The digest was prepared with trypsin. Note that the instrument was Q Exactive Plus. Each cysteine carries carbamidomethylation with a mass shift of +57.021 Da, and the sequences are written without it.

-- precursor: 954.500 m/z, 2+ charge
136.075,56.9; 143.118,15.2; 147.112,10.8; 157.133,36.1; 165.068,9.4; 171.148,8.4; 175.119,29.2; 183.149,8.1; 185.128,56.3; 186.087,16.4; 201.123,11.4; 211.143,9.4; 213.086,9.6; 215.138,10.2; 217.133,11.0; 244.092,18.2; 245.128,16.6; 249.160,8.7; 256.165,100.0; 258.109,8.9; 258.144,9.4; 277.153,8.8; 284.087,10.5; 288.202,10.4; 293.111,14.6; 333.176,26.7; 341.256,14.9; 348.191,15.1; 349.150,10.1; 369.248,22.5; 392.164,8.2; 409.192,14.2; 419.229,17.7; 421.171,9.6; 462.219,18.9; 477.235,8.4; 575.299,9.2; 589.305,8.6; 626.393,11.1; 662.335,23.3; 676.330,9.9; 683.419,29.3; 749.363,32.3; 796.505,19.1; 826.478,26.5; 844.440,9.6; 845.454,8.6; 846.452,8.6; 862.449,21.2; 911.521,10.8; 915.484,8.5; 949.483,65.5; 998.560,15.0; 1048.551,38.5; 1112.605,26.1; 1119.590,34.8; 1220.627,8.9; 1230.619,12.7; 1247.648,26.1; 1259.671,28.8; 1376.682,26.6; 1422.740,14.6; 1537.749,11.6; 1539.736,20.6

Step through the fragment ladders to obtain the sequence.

Charge 2+ and m/z 954.500 put the neutral mass of the precursor at 1906.985 Da.

y series, C-terminal residue first, counted from water plus a proton (19.018):
y1 147.112: +128.094 = K
y 333.176: +186.064 = maybe W, or A + D, or E + G; order not shown
y 462.219: +129.043 = E
y 575.299: +113.080 = L/I
y 662.335: +87.036 = S
y 749.363: +87.028 = S
y 862.449: +113.086 = L/I
y 949.483: +87.034 = S
y 1048.551: +99.068 = V
y 1119.590: +71.039 = A
y 1247.648: +128.058 = Q
y 1376.682: +129.034 = E
y 1539.736: +163.054 = Y
Last y -> MH+ (whole peptide): 368.26 = residues not identified by this step

The b ions, taken from the N-terminus, build up from a proton (1.007):
b2 185.128: +184.121 = maybe A + L/I; order not shown
b3 256.165: +71.037 = A
b4 369.248: +113.083 = L/I

Combined: <gap 184.121>ALYEQAVSLSSLE<gap 186.064>K. These steps give only the mass of each gap. I and L are not distinguished.

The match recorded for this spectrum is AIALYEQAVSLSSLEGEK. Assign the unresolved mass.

184.121 = AI (calculated 184.121)
186.064 = GE (calculated 186.064)
The peptide's calculated mass is 1906.989 Da.

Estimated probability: 99%
Fragment annotation:
  147.112 y(1)
  333.176 y(3)
  462.219 y(4)
  575.299 y(5)
  662.335 y(6)
  749.363 y(7)
  862.449 y(8)
  949.483 y(9)
  1048.551 y(10)
  1119.590 y(11)
  1247.648 y(12)
  1376.682 y(13)
  1539.736 y(14)
  185.128 b(2)
  256.165 b(3)
  369.248 b(4)
  258.144 y(2)-H2O
  844.440 y(8)-H2O
  1230.619 y(12)-NH3
  157.133 a(2)
  341.256 a(4)
  201.123 internal-SL
  249.160 internal-LY-CO
  258.109 internal-EQ
  277.153 internal-LY
  293.111 internal-YE
  348.191 internal-ALY
  421.171 internal-YEQ
  477.235 internal-ALYE
  136.075 imm Y